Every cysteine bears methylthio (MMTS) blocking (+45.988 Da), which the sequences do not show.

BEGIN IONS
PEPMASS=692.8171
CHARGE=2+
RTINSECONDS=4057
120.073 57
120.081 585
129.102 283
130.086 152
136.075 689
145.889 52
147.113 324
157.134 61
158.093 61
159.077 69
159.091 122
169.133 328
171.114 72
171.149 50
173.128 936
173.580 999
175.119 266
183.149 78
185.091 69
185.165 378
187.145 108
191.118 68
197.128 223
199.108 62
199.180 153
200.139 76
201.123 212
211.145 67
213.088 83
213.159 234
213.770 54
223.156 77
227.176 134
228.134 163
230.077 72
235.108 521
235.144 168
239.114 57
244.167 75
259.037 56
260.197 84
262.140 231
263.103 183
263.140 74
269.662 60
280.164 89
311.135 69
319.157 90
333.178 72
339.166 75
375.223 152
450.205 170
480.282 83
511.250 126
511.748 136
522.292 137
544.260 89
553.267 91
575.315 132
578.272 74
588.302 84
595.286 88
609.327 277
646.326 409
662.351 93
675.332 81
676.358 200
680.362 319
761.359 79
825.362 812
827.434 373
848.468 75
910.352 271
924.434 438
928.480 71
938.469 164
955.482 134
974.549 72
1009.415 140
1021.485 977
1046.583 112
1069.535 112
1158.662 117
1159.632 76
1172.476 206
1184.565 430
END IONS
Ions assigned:
147.113	y1 +K
262.140	y2 +D
319.157	y3 +G
450.205	y4 +M
646.326	y6 +PV
761.359	y7 +D
910.352	y8 +C
1009.415	y9 +V
1172.476	y10 +Y
213.159	b2 +LV
129.102	y1-H2O
130.086	y1-NH3
185.165	a2
136.075	immonium Y
Top candidate: LVYVCDPVMGDK
Reliability: firm
Mods: only the fixed ones
Formula: C60H97N13O18S3
Mass error: -2.9 ppm
Explained intensity: 22%
Bonds covered: 9 of 11
Protein match: Pyridoxal kinase (Pdxk, Q8K183)
Protein positions: 108-119
Species: Mus musculus
Neutral mass: 1383.620 Da
Order not shown by the fragments: L1-V2, P7-V8

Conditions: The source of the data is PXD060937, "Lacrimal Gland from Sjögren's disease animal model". Sample species: Mus musculus. The study compares the lacrimal gland proteome of a mouse model of Sjögren's disease and aqueous-deficient dry eye with wild-type control mice. Lacrimal glands from 38-week-old male NOD-derived NOR/LtJ mice and age- and sex-matched BALB/c controls were analysed by label-free quantitative proteomics. Sample conditions: material: lacrimal gland; strain: NOR/LtJ (NOD-derived); health: Sjögren's disease model (dry eye); time: 38 weeks of age; extract: urea lysate, S-Trap tryptic digest. Digestion was done with trypsin. The fragmentation method was HCD, and the measurements were made on Orbitrap Fusion ETD.